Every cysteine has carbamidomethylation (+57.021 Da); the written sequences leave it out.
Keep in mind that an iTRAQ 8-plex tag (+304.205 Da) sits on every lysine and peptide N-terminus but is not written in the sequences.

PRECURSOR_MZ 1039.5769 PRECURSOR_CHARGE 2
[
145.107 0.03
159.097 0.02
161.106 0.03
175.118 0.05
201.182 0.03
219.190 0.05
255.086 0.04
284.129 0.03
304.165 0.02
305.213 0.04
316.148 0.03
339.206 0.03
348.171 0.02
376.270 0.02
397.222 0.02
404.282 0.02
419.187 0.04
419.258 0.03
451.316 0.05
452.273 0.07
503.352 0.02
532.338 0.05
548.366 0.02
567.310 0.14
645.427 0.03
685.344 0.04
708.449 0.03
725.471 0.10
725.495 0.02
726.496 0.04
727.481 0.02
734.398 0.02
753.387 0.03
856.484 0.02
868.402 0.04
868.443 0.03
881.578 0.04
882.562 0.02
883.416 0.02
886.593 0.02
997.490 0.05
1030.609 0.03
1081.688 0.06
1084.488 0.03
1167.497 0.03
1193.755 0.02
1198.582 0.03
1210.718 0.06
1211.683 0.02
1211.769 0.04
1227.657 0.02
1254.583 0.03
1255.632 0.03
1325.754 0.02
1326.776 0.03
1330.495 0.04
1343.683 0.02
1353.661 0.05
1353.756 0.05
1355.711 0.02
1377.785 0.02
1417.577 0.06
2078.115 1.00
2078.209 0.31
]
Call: FDWDESIGVPGAIIVR [near certain, 99%]
Modifications: only the fixed ones; Bond coverage: 9 of 15; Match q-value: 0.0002; Observed mass: 2077.139 Da; Order not fixed by the main ion series: I7-G8, P10-V15
Fragment annotation: y1 175.118; y7 725.471; y11 1081.688; y12 1210.718; y13 1325.754; b1 452.273; b2 567.310; b3 753.387; b4 868.402; b6 1084.488; b8 1254.583; b9 1353.661; y7-NH3 708.449; y11-H2O++ 532.338; parent 2078.115; intact tag 305.213

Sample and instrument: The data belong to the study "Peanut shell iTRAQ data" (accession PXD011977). Sample from Arachis hypogaea. The sample: run type: fraction series; material: shell; extract: high-pH reversed-phase peptide fraction; itraq channels: mixed treatment conditions. Cleavage enzyme: trypsin. What were the spectra measured on? TripleTOF 5600.